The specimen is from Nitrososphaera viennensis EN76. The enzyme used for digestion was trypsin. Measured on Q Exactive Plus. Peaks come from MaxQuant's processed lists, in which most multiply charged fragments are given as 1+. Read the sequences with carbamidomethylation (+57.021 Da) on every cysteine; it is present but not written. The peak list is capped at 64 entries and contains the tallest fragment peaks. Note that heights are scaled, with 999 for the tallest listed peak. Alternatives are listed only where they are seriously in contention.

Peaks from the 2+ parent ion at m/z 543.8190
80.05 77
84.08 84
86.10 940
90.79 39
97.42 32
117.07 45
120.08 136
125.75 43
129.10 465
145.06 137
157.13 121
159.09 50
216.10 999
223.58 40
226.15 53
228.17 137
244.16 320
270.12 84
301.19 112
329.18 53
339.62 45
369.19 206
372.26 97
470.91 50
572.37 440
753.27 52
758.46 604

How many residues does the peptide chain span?
Length: 10 residues.

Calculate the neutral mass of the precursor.
Applying (m/z − 1.00728) × 2 yields 1085.623 Da.

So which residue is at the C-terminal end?
Lysine [K].

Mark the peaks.
b3: 216.10
immonium L/I: 86.10
y6: 758.46
y1-H2O: 129.10
y5: 572.37
y2: 244.16
b2: 145.06
internal VK: 228.17
a4: 301.19
y3: 372.26
immonium K-NH3: 84.08
b4: 329.18
y2-H2O: 226.15
immonium W: 159.09
a2: 117.07

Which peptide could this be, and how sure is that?
SGAIWTVKPK [0.99]

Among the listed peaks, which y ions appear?
y2, y3, y5 and y6.

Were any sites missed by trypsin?
None present.

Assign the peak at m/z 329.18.
The ion at m/z 329.18 is b4, corresponding to the first 4 residues (SGAI), charge 1+.